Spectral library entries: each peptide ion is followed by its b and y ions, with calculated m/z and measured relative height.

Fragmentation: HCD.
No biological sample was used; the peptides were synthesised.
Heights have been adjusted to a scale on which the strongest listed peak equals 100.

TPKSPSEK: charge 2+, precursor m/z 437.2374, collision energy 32
> 386.7136(100%) [y(7) 2+]
> 547.2722(68%) [y(5)]
> 675.3672(45%) [y(6)]
> 147.1128(34%) [y(1)]
> 460.2402(26%) [y(4)]
> 338.1872(21%) [y(6) 2+]
> 199.1077(16%) [b(2)]
> 772.4199(14%) [y(7)]
> 414.2347(9%) [b(4)]
> 727.3621(8%) [b(7)]
> 276.1554(7%) [y(2)]
> 363.1874(6%) [y(3)]
> 598.3195(6%) [b(6)]
> 327.2027(3%) [b(3)]

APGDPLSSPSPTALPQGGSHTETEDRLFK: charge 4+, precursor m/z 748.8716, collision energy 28
> 851.4132(100%) [y(15) 2+]
> 852.4294(45%) [y(24) 3+]
> 567.9445(35%) [y(15) 3+]
> 909.4312(17%) [b(10)]
> 738.8575(11%) [y(13) 2+]
> 341.1456(9%) [b(4)]
> 1178.5688(8%) [b(13)]
> 725.3464(7%) [b(8)]
> 907.9552(7%) [y(16) 2+]
> 695.3517(6%) [y(19) 3+]
> 226.1186(6%) [b(3)]
> 638.3144(6%) [b(7)]
> 638.3200(6%) [y(10) 2+]
> 943.4738(5%) [y(17) 2+]
> 802.8868(5%) [y(14) 2+]
> 551.2824(4%) [b(6)]
> 1042.5240(4%) [y(19) 2+]
> 993.9976(3%) [y(18) 2+]
> 563.3664(3%) [y(4)]
> 1291.6528(3%) [b(14)]
> 605.6392(2%) [y(16) 3+]
> 678.3933(2%) [y(5)]
> 169.0972(2%) [b(2)]
> 1138.5739(2%) [y(9)]
> 1107.5317(2%) [b(12)]
> 1476.7078(1%) [y(13)]
> 710.3468(1%) [y(12) 2+]
> 1037.5262(1%) [y(8)]
> 147.1128(1%) [y(1)]
> 294.1812(1%) [y(2)]
> 569.7906(1%) [y(9) 2+]
> 1275.6328(1%) [y(10)]
> 822.3992(1%) [b(9)]
> 807.4359(1%) [y(6)]
> 282.1868(1%) [y(4) 2+]
> 1134.5664(1%) [y(21) 2+]
> 1086.0400(1%) [y(20) 2+]
> 629.3183(1%) [y(17) 3+]
> 438.1983(1%) [b(5)]
> 724.3624(1%) [y(20) 3+]
> 1701.8191(1%) [y(15)]
> 407.2653(1%) [y(3)]
> 454.7455(1%) [y(7) 2+]
> 1419.6863(1%) [y(12)]
> 1221.5984(1%) [y(23) 2+]
> 978.4765(1%) [b(21) 2+]
> 681.8361(1%) [y(11) 2+]
> 1362.6648(1%) [y(11)]
> 535.5936(1%) [y(14) 3+]
> 339.7003(1%) [y(5) 2+]
> 756.7134(1%) [y(21) 3+]
> 900.4351(1%) [b(27) 3+]

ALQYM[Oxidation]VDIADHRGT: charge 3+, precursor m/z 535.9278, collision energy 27
> 647.2982(100%) [y(11) 2+]
> 711.3275(82%) [y(12) 2+]
> 185.1284(40%) [b(2)]
> 565.7666(28%) [y(10) 2+]
> 470.2470(24%) [y(4)]
> 656.3110(23%) [y(6)]
> 492.2489(19%) [y(9) 2+]
> 313.1870(14%) [b(3)]
> 585.2739(14%) [y(5)]
> 442.7147(13%) [y(8) 2+]
> 385.2012(12%) [y(7) 2+]
> 884.4221(12%) [y(8)]
> 769.3951(9%) [y(7)]
> 983.4905(9%) [y(9)]
> 328.6592(5%) [y(6) 2+]
> 767.8696(5%) [y(13) 2+]
> 333.1881(4%) [y(3)]
> 235.6271(3%) [y(4) 2+]
> 1130.5259(3%) [y(10)]
> 623.2858(3%) [b(5)]
> 293.1406(3%) [y(5) 2+]
> 837.3811(2%) [b(7)]
> 476.2504(2%) [b(4)]
> 722.3542(1%) [b(6)]
> 950.4652(1%) [b(8)]
> 120.0655(1%) [y(1)]

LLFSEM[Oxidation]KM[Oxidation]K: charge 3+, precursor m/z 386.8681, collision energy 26
> 466.7144(100%) [y(7) 2+]
> 523.2565(41%) [y(8) 2+]
> 393.1802(22%) [y(6) 2+]
> 785.3532(18%) [y(6)]
> 227.1754(12%) [b(2)]
> 698.3212(7%) [y(5)]
> 569.2786(5%) [y(4)]
> 147.1128(3%) [y(1)]
> 294.1482(3%) [y(2)]
> 349.6642(2%) [y(5) 2+]
> 932.4216(2%) [y(7)]
> 422.2432(2%) [y(3)]
> 285.1429(2%) [y(4) 2+]
> 374.2438(1%) [b(3)]

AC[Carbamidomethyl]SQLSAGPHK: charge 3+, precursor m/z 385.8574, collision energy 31
> 596.3151(100%) [y(6)]
> 709.3992(57%) [y(7)]
> 509.2831(54%) [y(5)]
> 232.0750(48%) [b(2)]
> 438.2459(44%) [y(4)]
> 147.1128(23%) [y(1)]
> 381.2245(23%) [y(3)]
> 284.1717(16%) [y(2)]
> 447.1656(15%) [b(4)]
> 298.6612(12%) [y(6) 2+]
> 462.7485(9%) [y(9) 2+]
> 560.2497(8%) [b(5)]
> 355.2032(8%) [y(7) 2+]
> 319.1071(7%) [b(3)]

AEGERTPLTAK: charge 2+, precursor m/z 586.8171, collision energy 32
> 147.1128(100%) [y(1)]
> 218.1499(73%) [y(2)]
> 1026.5215(57%) [b(10)]
> 854.4366(56%) [b(8)]
> 201.0870(45%) [b(2)]
> 319.1976(43%) [y(3)]
> 972.5472(38%) [y(9)]
> 486.7773(33%) [y(9) 2+]

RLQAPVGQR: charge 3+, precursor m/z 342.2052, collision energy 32
> 175.1190(100%) [y(1)]
> 469.2881(66%) [b(4)]
> 360.1990(51%) [y(3)]
> 398.2510(47%) [b(3)]
> 459.2674(44%) [y(4)]
> 556.3202(40%) [y(5)]
> 270.1924(23%) [b(2)]
> 199.6292(10%) [b(3) 2+]
> 303.1775(9%) [y(2)]
> 278.6637(8%) [y(5) 2+]

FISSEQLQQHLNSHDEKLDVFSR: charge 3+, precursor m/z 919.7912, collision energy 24
> 1249.1069(100%) [y(21) 2+]
> 976.9823(27%) [y(16) 2+]
> 1097.5536(26%) [y(18) 2+]
> 1033.5243(25%) [y(17) 2+]
> 261.1598(23%) [b(2)]
> 848.9237(22%) [y(14) 2+]
> 1205.5909(21%) [y(20) 2+]
> 1125.5430(18%) [b(19) 2+]
> 508.2878(17%) [y(4)]
> 882.9186(17%) [b(15) 2+]
> 912.9530(17%) [y(15) 2+]
> 723.8522(15%) [y(12) 2+]
> 623.3148(14%) [y(5)]
> 780.3943(13%) [y(13) 2+]
> 993.5364(12%) [y(8)]
> 1162.0750(11%) [y(19) 2+]
> 348.1918(9%) [b(3)]
> 736.3988(7%) [y(6)]
> 666.8307(7%) [y(11) 2+]
> 175.1190(7%) [y(1)]
> 825.4052(6%) [b(14) 2+]
> 1311.6692(5%) [b(11)]
> 864.4938(5%) [y(7)]
> 692.3250(4%) [b(6)]
> 1108.5634(4%) [y(9)]
> 409.2194(4%) [y(3)]
> 805.4091(4%) [b(7)]
> 1512.7441(4%) [b(13)]